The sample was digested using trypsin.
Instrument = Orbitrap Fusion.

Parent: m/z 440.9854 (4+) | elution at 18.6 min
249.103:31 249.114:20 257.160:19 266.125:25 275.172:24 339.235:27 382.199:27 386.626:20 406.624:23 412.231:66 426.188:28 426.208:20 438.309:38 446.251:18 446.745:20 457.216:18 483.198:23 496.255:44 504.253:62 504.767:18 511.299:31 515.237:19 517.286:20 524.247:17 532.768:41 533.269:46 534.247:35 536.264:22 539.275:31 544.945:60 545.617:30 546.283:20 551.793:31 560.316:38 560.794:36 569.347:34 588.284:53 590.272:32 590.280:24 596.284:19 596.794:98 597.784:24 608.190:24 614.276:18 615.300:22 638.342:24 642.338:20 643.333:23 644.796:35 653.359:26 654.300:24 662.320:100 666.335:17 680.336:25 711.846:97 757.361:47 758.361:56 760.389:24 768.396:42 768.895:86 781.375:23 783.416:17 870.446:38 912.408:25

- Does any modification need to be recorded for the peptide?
  No modification to report.

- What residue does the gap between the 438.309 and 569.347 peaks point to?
  Difference 131.038, in line with methionine (M) (residue mass 131.040).

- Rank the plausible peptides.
  KPIVMQGHLDMVHQK (prob. 99%)

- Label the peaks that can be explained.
  - 275.172: y2 +QK
- 412.231: y3 +H
- 511.299: y4 +V
- 642.338: y5 +M
- 757.361: y6 +D
- 870.446: y7 +L
- 504.253: y8 2+ +H
- 532.768: y9 2+ +G
- 596.794: y10 2+ +Q
- 662.320: y11 2+ +M
- 711.846: y12 2+ +V
- 768.396: y13 2+ +I
- 544.945: y14 3+ +P
- 339.235: b3 +KPI
- 438.309: b4 +V
- 569.347: b5 +M
- 446.251: b8 2+ +QGH
- 496.255: b13 3+
- 257.160: y2-H2O
- 524.247: y9-NH3 2+
- 588.284: y10-NH3 2+
- 551.793: b10-NH3 2+
- 266.125: HQ internal
- 483.198: DMVH internal
- 533.269: y9 2+ 13C